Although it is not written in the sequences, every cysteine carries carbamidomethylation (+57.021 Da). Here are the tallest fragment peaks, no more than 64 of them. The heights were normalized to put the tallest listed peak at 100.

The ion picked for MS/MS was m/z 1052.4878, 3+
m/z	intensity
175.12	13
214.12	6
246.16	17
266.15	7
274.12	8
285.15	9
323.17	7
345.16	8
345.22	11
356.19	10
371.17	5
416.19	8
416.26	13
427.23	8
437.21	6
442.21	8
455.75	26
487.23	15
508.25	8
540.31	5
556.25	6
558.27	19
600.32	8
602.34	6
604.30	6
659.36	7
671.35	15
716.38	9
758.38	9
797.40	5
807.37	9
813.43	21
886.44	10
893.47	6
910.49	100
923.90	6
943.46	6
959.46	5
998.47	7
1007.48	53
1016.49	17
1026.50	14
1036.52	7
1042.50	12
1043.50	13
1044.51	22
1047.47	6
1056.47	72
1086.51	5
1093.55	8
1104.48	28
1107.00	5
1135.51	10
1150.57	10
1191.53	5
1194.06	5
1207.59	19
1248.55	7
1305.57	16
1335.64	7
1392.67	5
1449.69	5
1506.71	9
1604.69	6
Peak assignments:
ion	m/z
y1	175.12
internal AAA	214.12
y2	246.16
internal PPA	266.15
b3	274.12
internal AAAA	285.15
internal PPAG	323.17
b4	345.16
y3	345.22
b5	416.19
y4	416.26
internal PPAGGG	437.21
y9²⁺	455.75
b6	487.23
b7	558.27
y5	602.34
y14-H3PO4²⁺	604.30
y6	659.36
b8	671.35
y7	716.38
b9	758.38
b10-H2O	797.40
y8	813.43
b11	886.44
y9-NH3	893.47
y9	910.49
y23²⁺	923.90
b12	943.46
y26-H3PO4²⁺	1007.48
b13-H2O	1026.50
y11-H3PO4	1036.52
b13	1044.51
y26-H2O²⁺	1047.47
y26²⁺	1056.47
y28-H3PO4²⁺	1086.51
y12-H3PO4	1093.55
y27²⁺	1107.00
y28²⁺	1135.51
y13-H3PO4	1150.57
y12	1191.53
y31-H3PO4²⁺	1194.06
y14-H3PO4	1207.59
y13	1248.55
y14	1305.57
y16-H3PO4	1335.64
y17-H3PO4	1392.67
y18-H3PO4	1449.69
y19-H3PO4	1506.71
y19	1604.69
Top hit: MAAAAAALSGAGTPPAGGGAGGGGAGGGGS[+79.9663]PPGGWAVAR (prob. 98%)
PTMs: phosphorylation on S30; Molecular formula: C129H204N43O46PS; Calculated monoisotopic mass: 3154.4404 Da; Mass error: +0.4 ppm; Matched intensity: 82%; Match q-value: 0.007; Source protein: Forkhead box protein K2 (FOXK2, Q01167); Position in protein: 1-39; Organism: Homo sapiens; Residues the ladder does not order: M1-A3, G10-A11, P14-A16, G17-A20, G21-A25, G28-S30

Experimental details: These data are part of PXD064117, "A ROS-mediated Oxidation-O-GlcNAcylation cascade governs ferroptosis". The sample analysed here came from Homo sapiens. Sample conditions: material: immunoprecipitated FOXK2 protein; extract: FOXK2 immunoprecipitation, S-Trap digest. Protease: trypsin. The measurements used Orbitrap Fusion Lumos as the mass spectrometer and HCD for fragmentation.